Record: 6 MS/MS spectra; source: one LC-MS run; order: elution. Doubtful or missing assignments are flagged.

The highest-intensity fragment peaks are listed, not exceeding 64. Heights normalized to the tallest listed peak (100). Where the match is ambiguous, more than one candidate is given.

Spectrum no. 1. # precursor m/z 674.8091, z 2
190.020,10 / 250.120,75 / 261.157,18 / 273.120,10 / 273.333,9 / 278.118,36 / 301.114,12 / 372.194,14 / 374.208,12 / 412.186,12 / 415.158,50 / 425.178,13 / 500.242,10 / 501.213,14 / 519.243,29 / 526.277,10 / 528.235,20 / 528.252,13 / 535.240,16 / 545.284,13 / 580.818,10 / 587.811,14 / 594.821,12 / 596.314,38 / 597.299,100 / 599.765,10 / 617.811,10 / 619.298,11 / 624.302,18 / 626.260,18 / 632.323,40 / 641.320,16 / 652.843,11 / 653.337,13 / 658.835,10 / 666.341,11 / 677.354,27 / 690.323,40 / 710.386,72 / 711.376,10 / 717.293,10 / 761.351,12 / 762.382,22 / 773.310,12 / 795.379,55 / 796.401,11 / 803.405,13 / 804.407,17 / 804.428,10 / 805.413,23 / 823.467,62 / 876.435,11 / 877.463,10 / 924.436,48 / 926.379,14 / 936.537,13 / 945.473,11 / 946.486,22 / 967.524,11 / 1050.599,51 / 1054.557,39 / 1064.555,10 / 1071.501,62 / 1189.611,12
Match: [Carbamidomethyl]-GYFEYIEENK
Estimated confidence: 0.65
Not ruled out: nothing close
Ions assigned: 261.157 y2, 519.243 y4, 632.323 y5, 795.379 y6, 924.436 y7, 1071.501 y8, 278.118 b2, 425.178 b3, 717.293 b5, 372.194 y3-H2O, 250.120 a2, 535.240 int EYIE

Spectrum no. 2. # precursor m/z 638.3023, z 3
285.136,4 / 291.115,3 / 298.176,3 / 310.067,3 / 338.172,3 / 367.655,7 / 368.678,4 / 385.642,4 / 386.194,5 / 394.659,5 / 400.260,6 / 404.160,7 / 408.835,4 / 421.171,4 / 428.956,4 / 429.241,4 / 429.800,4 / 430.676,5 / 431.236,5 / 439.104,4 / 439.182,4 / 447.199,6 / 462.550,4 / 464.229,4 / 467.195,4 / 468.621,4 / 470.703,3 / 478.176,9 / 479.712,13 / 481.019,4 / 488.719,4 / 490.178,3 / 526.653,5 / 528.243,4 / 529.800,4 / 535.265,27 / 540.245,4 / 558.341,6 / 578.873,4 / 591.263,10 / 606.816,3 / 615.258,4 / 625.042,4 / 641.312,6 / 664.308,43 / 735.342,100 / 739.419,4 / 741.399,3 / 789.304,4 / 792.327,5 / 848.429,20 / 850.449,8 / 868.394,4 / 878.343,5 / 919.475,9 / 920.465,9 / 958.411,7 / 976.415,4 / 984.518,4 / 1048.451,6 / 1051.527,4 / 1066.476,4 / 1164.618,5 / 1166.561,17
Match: AVC[Carbamidomethyl]M[Oxidation]LSNTTAIAEAW[Dioxidation]AR
Estimated confidence: 0.85
Not ruled out: nothing close
Calculated mass: 1911.8819 Da; Backbone bonds with an ion: 9 of 16; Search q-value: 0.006; Order not fixed by the main ion series: A1-M4, S6-N7, W15-R17
Ions assigned: 464.229 y3, 535.265 y4, 664.308 y5, 735.342 y6, 848.429 y7, 919.475 y8, 478.176 b4, 591.263 b5, 792.327 b7, 447.199 y3-NH3, 976.415 b9-H2O, 1048.451 b10-NH3

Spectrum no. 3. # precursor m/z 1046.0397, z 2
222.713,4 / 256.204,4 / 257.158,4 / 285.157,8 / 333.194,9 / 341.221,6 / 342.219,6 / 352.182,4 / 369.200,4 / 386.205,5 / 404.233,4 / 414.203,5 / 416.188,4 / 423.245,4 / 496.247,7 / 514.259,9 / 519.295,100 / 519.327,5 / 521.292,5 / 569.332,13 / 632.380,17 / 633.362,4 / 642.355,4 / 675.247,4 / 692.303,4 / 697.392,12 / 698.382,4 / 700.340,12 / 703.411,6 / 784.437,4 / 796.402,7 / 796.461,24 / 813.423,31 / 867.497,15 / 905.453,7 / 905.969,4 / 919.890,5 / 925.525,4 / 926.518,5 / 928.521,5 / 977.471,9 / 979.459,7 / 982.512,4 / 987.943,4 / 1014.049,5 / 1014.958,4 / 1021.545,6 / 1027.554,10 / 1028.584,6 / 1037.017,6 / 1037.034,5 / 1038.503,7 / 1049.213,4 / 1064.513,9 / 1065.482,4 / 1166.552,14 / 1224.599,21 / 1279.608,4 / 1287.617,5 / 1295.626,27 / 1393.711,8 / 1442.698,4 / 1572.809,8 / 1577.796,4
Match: [Carbamidomethyl]-IIGLDQVAGM[Oxidation]SETALPGAFK
Estimated confidence: 0.40
Not ruled out: nothing close
Ions assigned: 519.295 y5, 632.380 y6, 703.411 y7, 1224.599 y12, 1295.626 y13, 341.221 b3, 569.332 b5, 697.392 b6, 796.461 b7, 867.497 b8, 1572.809 b15, 404.233 y4-H2O, 1442.698 b14-NH3, 256.204 a2, 1014.049 precursor-CH4SO++, 1037.034 precursor-H2O++, 414.203 int GLDQ

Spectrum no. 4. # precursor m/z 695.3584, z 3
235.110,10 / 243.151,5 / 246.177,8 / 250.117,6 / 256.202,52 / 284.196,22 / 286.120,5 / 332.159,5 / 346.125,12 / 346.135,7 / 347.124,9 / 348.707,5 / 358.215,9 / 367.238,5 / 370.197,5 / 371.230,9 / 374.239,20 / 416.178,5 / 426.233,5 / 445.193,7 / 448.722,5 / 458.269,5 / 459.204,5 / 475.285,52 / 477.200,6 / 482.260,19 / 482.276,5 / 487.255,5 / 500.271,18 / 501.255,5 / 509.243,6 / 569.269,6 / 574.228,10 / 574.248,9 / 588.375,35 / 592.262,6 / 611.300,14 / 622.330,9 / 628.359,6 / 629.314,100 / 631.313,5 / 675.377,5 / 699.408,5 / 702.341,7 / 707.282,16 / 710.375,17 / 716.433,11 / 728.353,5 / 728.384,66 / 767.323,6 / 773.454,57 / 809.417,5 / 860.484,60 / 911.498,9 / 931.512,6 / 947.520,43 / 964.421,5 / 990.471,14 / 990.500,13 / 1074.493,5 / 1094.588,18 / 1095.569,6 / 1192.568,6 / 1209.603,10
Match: [Carbamidomethyl]-LLSEEVFDFSSGQITQVK
Estimated confidence: 0.70
Not ruled out: nothing close
Ions assigned: 246.177 y2, 374.239 y3, 475.285 y4, 588.375 y5, 716.433 y6, 773.454 y7, 860.484 y8, 947.520 y9, 1094.588 y10, 1209.603 y11, 284.196 b2, 371.230 b3, 500.271 b4, 629.314 b5, 728.384 b6, 990.471 b8, 458.269 y4-NH3, 699.408 y6-NH3, 1192.568 y11-NH3, 482.260 b4-H2O, 611.300 b5-H2O, 710.375 b6-H2O, 256.202 a2, 346.125 int SEE, 445.193 int SEEV, 509.243 int VFDF

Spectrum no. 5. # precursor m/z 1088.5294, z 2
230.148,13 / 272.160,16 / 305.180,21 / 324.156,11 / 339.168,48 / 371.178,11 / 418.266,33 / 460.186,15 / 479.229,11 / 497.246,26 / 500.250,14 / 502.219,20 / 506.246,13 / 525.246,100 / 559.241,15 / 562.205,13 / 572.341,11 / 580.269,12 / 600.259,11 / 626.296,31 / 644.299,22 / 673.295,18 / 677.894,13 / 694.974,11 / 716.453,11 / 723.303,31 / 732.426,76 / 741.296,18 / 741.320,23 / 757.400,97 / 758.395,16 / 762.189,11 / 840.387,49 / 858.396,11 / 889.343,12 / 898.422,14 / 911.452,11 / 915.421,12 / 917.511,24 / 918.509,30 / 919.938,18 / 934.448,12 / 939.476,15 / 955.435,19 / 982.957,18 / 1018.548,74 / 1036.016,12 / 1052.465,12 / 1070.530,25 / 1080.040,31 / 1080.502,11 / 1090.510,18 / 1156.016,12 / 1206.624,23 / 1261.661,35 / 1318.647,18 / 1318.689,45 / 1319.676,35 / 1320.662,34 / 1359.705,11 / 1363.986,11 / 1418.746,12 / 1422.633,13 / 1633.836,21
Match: [Carbamidomethyl]-EIGWTDVGGWTGQGGSILGTK
Estimated confidence: 0.20
Not ruled out: E[Carbamidomethyl]IGWTDVGGWTGQGGSILGTK [0.10]
Same sequence; the site is what is uncertain.
Ions assigned (top candidate): 305.180 y3, 418.266 y4, 732.426 y8, 917.511 y10, 1018.548 y11, 1261.661 y13, 1318.689 y14, 1633.836 y17, 644.299 b5, 858.396 b7, 915.421 b8, 230.148 y2-H2O, 339.168 b3-H2O, 525.246 b4-H2O, 626.296 b5-H2O, 741.320 b6-H2O, 840.387 b7-H2O, 272.160 a2, 1080.040 precursor-NH3++, 460.186 int GWTD

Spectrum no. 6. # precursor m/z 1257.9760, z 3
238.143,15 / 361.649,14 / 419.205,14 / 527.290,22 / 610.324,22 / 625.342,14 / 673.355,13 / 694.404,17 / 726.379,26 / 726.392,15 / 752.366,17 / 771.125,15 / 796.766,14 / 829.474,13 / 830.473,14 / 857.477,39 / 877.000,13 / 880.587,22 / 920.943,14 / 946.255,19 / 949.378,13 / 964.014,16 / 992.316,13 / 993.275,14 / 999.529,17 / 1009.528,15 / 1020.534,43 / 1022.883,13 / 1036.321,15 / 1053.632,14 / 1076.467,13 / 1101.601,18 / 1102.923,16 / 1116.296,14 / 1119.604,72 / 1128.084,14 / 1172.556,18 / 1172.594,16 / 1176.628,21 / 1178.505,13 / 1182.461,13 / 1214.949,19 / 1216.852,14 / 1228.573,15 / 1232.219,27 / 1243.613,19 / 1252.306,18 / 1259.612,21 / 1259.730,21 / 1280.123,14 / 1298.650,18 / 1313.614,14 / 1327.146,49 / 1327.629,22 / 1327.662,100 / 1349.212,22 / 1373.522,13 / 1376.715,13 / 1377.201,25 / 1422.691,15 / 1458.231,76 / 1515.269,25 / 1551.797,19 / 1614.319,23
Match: GSITSVQAIYVPADDLTDPAPATTFAH[Carbamidomethyl]LDATTVLSR
Estimated confidence: 0.25
Not ruled out: GSITSVQAIYVPADDLTDPAPATTFAHLD[Carbamidomethyl]ATTVLSR [0.05]
Same sequence; the site is what is uncertain.
Ions assigned (top candidate): 1128.084 y21++, 1327.146 y25++, 1376.715 y26++, 1458.231 y27++, 1614.319 y30++, 673.355 b7, 857.477 b9, 1020.534 b10, 1119.604 b11, 527.290 b6-H2O, 726.379 b8-H2O, 1101.601 b11-H2O, 1252.306 precursor-NH3+++

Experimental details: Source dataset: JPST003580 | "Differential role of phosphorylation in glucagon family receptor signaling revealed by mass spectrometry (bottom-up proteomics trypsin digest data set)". Sample species: Homo sapiens. The sample: strain: FreeStyle 293-F; material: cells; treatment: glucagon (1-29); dose: 1 µM; time: 10 min. The digestion used trypsin.